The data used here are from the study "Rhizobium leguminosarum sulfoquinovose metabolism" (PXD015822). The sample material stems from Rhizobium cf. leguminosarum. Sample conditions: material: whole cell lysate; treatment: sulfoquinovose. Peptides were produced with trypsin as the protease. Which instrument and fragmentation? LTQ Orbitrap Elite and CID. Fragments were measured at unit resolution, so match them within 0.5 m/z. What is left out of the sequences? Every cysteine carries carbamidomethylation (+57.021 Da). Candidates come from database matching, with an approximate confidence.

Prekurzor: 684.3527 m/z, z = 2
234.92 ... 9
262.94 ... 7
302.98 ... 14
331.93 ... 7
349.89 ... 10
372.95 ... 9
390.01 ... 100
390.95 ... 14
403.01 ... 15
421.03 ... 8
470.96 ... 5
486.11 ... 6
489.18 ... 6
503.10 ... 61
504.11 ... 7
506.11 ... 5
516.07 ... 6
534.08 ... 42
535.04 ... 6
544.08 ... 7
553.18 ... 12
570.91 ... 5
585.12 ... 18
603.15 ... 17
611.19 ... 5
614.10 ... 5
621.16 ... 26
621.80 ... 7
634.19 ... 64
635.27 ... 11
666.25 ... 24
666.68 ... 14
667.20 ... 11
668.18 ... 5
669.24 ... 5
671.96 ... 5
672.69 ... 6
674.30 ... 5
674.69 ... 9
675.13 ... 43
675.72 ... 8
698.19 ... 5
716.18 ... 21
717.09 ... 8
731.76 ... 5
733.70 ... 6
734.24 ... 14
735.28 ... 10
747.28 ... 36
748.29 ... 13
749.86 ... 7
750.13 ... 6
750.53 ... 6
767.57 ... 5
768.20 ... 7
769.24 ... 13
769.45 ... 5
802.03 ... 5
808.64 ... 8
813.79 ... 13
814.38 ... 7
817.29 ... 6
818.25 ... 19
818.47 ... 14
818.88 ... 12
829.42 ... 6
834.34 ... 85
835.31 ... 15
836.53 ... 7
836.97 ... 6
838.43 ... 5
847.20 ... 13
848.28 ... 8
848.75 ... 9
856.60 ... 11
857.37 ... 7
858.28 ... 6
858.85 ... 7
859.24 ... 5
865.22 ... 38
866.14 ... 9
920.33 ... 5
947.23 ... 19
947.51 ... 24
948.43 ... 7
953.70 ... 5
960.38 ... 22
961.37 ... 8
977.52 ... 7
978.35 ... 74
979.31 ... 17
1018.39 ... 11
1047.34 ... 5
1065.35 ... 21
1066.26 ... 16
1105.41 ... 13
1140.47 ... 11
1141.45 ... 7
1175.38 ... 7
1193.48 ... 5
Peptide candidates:
1. DFSALSLMISQR	confident
Mods: none; Elemental formula: C59H98N16O19S; Monoisotopic mass: 1366.6915 Da; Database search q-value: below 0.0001; Neutral mass: 1366.691 Da
Annotation: [(234.92, "a2"), (262.94, "b2"), (302.98, "y2"), (331.93, "b3-H2O"), (349.89, "b3"), (390.01, "y3"), (390.95, "y3 M+1"), (403.01, "b4-H2O"), (421.03, "b4"), (486.11, "y4-NH3"), (503.10, "y4"), (504.11, "y4 M+1"), (506.11, "a5"), (516.07, "b5-H2O"), (534.08, "b5"), (535.04, "b5 M+1"), (553.18, "y10^2+"), (603.15, "b6-H2O"), (621.16, "b6"), (634.19, "y5"), (635.27, "y5 M+1"), (675.13, "prec-H2O^2+"), (716.18, "b7-H2O"), (717.09, "b7-H2O M+1"), (734.24, "b7"), (747.28, "y6"), (748.29, "y6 M+1"), (817.29, "y7-NH3"), (834.34, "y7"), (835.31, "y7 M+1"), (847.20, "b8-H2O"), (848.28, "b8-H2O M+1"), (865.22, "b8"), (866.14, "b8 M+1"), (947.51, "y8"), (948.43, "y8 M+1"), (960.38, "b9-H2O"), (961.37, "b9-H2O M+1"), (978.35, "b9"), (979.31, "b9 M+1"), (1018.39, "y9"), (1047.34, "b10-H2O"), (1065.35, "b10"), (1066.26, "b10 M+1"), (1105.41, "y10"), (1175.38, "b11-H2O"), (1193.48, "b11")]